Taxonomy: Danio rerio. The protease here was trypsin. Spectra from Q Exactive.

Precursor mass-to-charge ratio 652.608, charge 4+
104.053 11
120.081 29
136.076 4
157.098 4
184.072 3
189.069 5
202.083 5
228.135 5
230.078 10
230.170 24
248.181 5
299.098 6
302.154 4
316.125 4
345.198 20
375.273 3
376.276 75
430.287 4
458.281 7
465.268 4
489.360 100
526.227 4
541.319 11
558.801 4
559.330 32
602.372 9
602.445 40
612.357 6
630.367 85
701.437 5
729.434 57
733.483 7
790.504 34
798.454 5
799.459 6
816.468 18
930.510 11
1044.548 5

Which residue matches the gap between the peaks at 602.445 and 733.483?
The spacing comes out at 131.038. That corresponds to methionine (M), residue mass 131.040.

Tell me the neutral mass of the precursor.
Taking the proton mass 1.00728 off the m/z and then multiplying by 4 gives 2606.403 Da.

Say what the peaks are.
376.276,y1 +K(+229.16)
489.360,y2 +L
602.445,y3 +L
733.483,y4 +M
790.504,y5 +G
345.198,b1 +(+229.16)-D
458.281,b2 +I
559.330,b3 +T
630.367,b4 +A
729.434,b5 +V
816.468,b6 +S
930.510,b7 +N
1044.548,b8 +N
541.319,b3-H2O
612.357,b4-H2O
798.454,b6-H2O
430.287,a2
602.372,a4
701.437,a5
157.098,GV internal
184.072,SN-H2O internal
189.069,GM internal
202.083,SN internal
228.135,AGV internal
230.078,DN internal
302.154,LGM internal
316.125,SNN internal
104.053,Imm-M
120.081,Imm-F
230.170,intact tag

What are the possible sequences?
(+229.16)-DITAVSNNAGVDNFGLGMLLK(+229.16) (99%)

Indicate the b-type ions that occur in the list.
b1, b2, b3, b4, b5, b6, b7 and b8.

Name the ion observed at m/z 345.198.
Assignment for m/z 345.198: b1, i.e. the first residue (D), charge 1+.

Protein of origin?
Succinyl-CoA:3-ketoacid-coenzyme A transferase (oxct1b, Q08CC2), residues 92 to 112.